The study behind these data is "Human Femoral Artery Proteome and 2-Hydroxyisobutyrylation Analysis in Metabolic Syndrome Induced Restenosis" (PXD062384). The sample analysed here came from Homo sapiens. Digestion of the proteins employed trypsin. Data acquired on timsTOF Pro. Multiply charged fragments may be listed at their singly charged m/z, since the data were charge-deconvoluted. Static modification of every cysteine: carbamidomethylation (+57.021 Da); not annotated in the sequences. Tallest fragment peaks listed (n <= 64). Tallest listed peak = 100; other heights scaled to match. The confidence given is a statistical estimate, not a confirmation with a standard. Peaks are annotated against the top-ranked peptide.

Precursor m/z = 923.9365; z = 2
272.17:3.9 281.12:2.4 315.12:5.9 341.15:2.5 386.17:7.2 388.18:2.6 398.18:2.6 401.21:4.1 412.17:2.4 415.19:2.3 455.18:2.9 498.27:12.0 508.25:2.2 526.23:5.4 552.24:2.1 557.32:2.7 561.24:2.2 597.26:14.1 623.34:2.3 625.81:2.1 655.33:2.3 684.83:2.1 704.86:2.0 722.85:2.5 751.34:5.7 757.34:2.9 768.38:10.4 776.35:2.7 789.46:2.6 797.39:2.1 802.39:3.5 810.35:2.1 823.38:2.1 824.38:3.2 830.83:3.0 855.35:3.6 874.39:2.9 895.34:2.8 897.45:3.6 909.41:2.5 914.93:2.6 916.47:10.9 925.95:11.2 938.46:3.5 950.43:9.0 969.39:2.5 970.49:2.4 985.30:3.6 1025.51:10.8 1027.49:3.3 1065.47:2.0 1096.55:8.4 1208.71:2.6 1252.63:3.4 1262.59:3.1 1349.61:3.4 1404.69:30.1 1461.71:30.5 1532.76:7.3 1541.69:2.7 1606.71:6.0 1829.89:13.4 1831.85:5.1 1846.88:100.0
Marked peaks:
mz,ion
272.17,y2+
315.12,b4+
386.17,b5+
401.21,y3+
498.27,y4+
597.26,b8+
625.81,y14++
722.85,y17-NH3++
751.34,b10+
802.39,y19++
823.38,y8-NH3+
897.45,y9+
914.93,parent-H2O++
950.43,b13+
1025.51,y11+
1096.55,y12+
1349.61,b18+
1404.69,y16+
1461.71,y17+
1532.76,y18+
1846.88,parent+
Call: GDAAAGPGPGAGAGAAAEPEPR 0.99
Mods: none; Monoisotopic mass: 1845.8606 Da; Backbone bonds with an ion: 11 of 21; From protein: Nucleoredoxin (NXN, Q6DKJ4); Protein positions: 62-83; Order not shown by the fragments: G1-A3, P7-G8, P9-G10, G12-A13, G14-E18, P21-R22